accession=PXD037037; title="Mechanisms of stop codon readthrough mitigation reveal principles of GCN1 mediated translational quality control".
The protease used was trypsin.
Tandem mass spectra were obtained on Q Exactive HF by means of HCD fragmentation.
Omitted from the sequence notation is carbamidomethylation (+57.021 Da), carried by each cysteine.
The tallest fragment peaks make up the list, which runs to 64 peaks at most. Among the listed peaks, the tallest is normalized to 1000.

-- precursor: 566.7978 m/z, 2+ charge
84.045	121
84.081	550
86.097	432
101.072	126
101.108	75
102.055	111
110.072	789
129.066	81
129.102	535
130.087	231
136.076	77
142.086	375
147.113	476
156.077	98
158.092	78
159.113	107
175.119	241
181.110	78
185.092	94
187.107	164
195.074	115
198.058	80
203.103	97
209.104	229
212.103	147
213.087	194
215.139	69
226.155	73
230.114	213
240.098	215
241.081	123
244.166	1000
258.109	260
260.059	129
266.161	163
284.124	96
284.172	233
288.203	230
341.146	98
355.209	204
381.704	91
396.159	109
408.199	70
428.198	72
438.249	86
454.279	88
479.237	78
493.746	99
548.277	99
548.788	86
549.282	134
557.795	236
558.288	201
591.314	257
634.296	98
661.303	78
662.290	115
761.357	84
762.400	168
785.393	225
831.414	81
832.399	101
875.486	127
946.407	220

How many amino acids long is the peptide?
A total of 10 residues.

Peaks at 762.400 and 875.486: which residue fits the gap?
Between the peaks lies a gap of 113.086, matching leucine or isoleucine (L/I), for which the residue mass is 113.084.

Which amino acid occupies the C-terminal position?
Lysine, written K.

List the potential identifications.
  QEIGNHVAHK - almost certain, 99%

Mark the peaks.
| m/z | ion |
|---|---|
| 110.072 | H immonium |
| 84.081 | K-17 immonium |
| 129.102 | y1-18 |
| 147.113 | y1 |
| 86.097 | L/I immonium |
| 258.109 | b2 |
| 557.795 | p-18^2 |
| 284.172 | y2 |
| 130.087 | y1-17 |
| 209.104 | int. AH |
| 240.098 | b2-18 |
| 230.114 | a2 |
| 355.209 | y3 |
| 558.288 | p-17^2 |
| 762.400 | y7 |
| 266.161 | y2-18 |
| 875.486 | y8 |
| 101.072 | a1 |
| 241.081 | b2-17 |
| 84.045 | E-18 immonium |
| 662.290 | b6-17 |
| 102.055 | E immonium |
| 832.399 | b8-17 |
| 493.746 | b9^2 |
| 381.704 | y7^2 |
| 454.279 | y4 |
| 438.249 | y8^2 |
| 761.357 | b7-17 |
| 831.414 | b8-18 |
| 181.110 | int. AH-28 |
| 661.303 | b6-18 |
| 101.108 | K immonium |
| 408.199 | int. GNHV |